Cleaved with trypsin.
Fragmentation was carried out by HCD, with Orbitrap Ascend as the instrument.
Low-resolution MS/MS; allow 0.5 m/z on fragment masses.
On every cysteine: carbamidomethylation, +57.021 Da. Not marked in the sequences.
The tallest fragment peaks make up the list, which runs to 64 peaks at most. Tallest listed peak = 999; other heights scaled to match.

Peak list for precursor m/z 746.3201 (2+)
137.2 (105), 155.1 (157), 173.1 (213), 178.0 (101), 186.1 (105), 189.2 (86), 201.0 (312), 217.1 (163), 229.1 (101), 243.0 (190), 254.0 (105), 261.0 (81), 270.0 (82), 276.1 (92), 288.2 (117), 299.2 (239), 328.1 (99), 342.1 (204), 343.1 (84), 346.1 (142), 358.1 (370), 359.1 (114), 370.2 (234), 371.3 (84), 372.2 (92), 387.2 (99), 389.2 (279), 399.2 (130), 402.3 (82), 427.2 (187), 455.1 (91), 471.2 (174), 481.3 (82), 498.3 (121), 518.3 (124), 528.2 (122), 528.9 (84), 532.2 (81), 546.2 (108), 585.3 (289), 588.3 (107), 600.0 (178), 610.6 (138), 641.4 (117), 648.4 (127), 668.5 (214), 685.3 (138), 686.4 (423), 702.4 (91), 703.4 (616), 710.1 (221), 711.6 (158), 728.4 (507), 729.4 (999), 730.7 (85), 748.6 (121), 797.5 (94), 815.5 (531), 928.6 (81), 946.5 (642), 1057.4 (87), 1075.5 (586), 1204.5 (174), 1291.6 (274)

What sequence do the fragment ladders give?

The precursor has m/z 746.3201 and charge 2+, which gives a neutral mass of 1490.626 Da.

Start at 19.018 (water plus a proton) and follow the y series from the C-terminus:
y(n) 155.1: +136.1 = an unread stretch
y(n) 299.2: +144.1 = a gap that could be G + S
y(n) 370.2: +71.0 = A
y(n) 498.3: +128.1 = K/Q
y(n) 585.3: +87.0 = S
y(n) 686.4: +101.1 = T
y(n) 815.5: +129.1 = E
y(n) 946.5: +131.0 = M
y(n) 1075.5: +129.0 = E
y(n) 1204.5: +129.0 = E
y(n) 1291.6: +87.1 = S
Delta mass, final y ion to intact peptide (MH+): 200.0 = a gap that could be A + E, or L/I + S, or T + V

b ladder from the N-terminus, baseline proton = 1.007:
b2 201.0: +200.0 = a gap that could be A + E, or L/I + S, or T + V
b3 288.2: +87.2 = S
b5 546.2: +258.0 = a gap consistent with E + E

Together the steps give <200.0>SEEMETS(K/Q)A<144.1><136.1>, with each open stretch written as its mass.

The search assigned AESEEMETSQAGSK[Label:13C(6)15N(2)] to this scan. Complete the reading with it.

Gap 200.0 -> AE (200.080)
Gap 144.1 -> GS (144.053)
Gap 136.1 -> K[Label:13C(6)15N(2)] (136.109)
The whole peptide comes to 1490.629 Da, against 1490.626 measured.

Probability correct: 0.99
Peaks accounted for: 155.1 is y1+; 299.2 is y3+; 370.2 is y4+; 498.3 is y5+; 585.3 is y6+; 686.4 is y7+; 815.5 is y8+; 946.5 is y9+; 1075.5 is y10+; 1204.5 is y11+; 1291.6 is y12+; 201.0 is b2+; 288.2 is b3+; 546.2 is b5+; 137.2 is y1-H2O+; 481.3 is y5-NH3+; 528.2 is b5-H2O+; 173.1 is a2+; 389.2 is a4+; 518.3 is a5+; 399.2 is b4-H2O+ or y8-H2O++; 371.3 is y4+ M+1